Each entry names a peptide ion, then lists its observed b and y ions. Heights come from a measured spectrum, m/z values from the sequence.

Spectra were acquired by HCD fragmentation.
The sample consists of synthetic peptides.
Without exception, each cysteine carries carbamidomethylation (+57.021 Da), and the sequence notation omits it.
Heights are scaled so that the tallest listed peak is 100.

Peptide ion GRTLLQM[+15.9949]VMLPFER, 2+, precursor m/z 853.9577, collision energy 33
"175.119","100"[y1] "214.130","20"[b2] "548.283","45"[y4] "669.404","18"[b6]
"1038.511","21"[y8] "1159.633","21"[b10] "1166.570","17"[y9] "1279.654","20"[y10]
"1532.796","17"[b13]

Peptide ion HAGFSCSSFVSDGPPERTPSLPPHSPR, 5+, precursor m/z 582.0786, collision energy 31
"175.119","10"[y1] "209.103","11"[b2] "248.635","9"[y4^2] "250.616","3"[b5^2]
"266.125","4"[b3] "272.172","4"[y2] "297.161","12"[y5^2] "330.632","3"[b6^2]
"345.688","100"[y6^2] "359.204","6"[y3] "413.193","15"[b4] "494.272","3"[y9^2]
"496.263","11"[y4] "500.225","14"[b5] "523.283","15"[y14^3] "542.290","14"[y15^3]
"580.632","6"[y16^3] "593.315","47"[y5] "609.643","15"[y17^3] "642.666","4"[y18^3]
"660.256","9"[b6] "687.368","4"[y12^2] "690.368","44"[y6] "735.894","20"[y13^2]
"747.288","5"[b7] "784.421","16"[y14^2] "812.931","38"[y15^2] "834.320","14"[b8]
"870.445","13"[y16^2] "913.961","25"[y17^2] "963.495","5"[y18^2] "981.388","12"[b9]

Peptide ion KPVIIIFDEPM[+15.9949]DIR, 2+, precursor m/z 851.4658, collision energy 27
"175.119","20"[y1] "226.155","29"[b2] "288.203","100"[y2] "325.223","41"[b3]
"438.307","65"[b4] "551.392","60"[b5] "647.318","27"[y5] "664.476","46"[b6]
"776.361","42"[y6] "787.418","6"[y13^2] "811.544","9"[b7] "891.388","27"[y7]
"926.571","16"[b8] "1038.456","46"[y8] "1055.614","17"[b9] "1151.540","66"[y9]
"1264.624","48"[y10] "1377.708","27"[y11] "1414.729","16"[b12]

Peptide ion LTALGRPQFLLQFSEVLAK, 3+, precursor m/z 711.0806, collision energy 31
"147.113","15"[y1] "215.139","42"[b2] "218.150","25"[y2] "286.176","10"[b3]
"331.234","24"[y3] "399.260","4"[b4] "419.251","2"[b8^2] "430.302","14"[y4]
"492.785","15"[b9^2] "549.327","11"[b10^2] "559.345","7"[y5] "605.869","3"[b11^2]
"612.383","6"[b6] "646.377","22"[y6] "669.898","1"[b12^2] "711.903","6"[y12^2]
"743.432","2"[b13^2] "760.430","1"[y13^2] "793.445","39"[y7] "837.494","7"[b8]
"838.480","3"[y14^2] "851.470","2"[b15^2] "866.991","46"[y15^2] "921.504","25"[y8]
"923.533","36"[y16^2] "957.546","2"[b17^2] "959.051","100"[y17^2] "984.562","21"[b9]
"1009.575","38"[y18^2] "1034.588","19"[y9] "1097.647","23"[b10] "1147.672","3"[y10]
"1210.731","8"[b11] "1338.789","2"[b12] "1519.852","3"[y13]

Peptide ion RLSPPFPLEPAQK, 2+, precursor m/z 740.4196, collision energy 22
"147.113","14"[y1] "270.192","3"[b2] "275.171","10"[y2] "346.208","2"[y3]
"357.224","10"[b3] "398.229","3"[b7^2] "443.261","100"[y4] "519.293","4"[b9^2]
"572.304","8"[y5] "667.367","8"[b12^2] "698.398","32"[b6] "782.441","29"[y7]
"908.535","10"[b8] "1037.578","88"[b9] "1123.615","9"[y10] "1205.668","13"[b11]
"1333.726","13"[b12]

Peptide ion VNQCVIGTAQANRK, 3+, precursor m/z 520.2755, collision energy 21
"147.113","1"[y1] "214.119","26"[b2] "308.680","1"[y5^2] "342.177","8"[b3]
"344.198","1"[y6^2] "394.722","1"[y7^2] "417.257","1"[y3] "423.233","11"[y8^2]
"479.775","18"[y9^2] "488.294","2"[y4] "502.208","2"[b4] "529.309","21"[y10^2]
"601.276","2"[b5] "609.325","47"[y11^2] "616.353","2"[y5] "673.354","100"[y12^2]
"687.390","1"[y6] "714.360","1"[b6] "730.375","51"[y13^2] "788.437","1"[y7]
"845.459","1"[y8] "872.429","1"[b8] "958.543","1"[y9]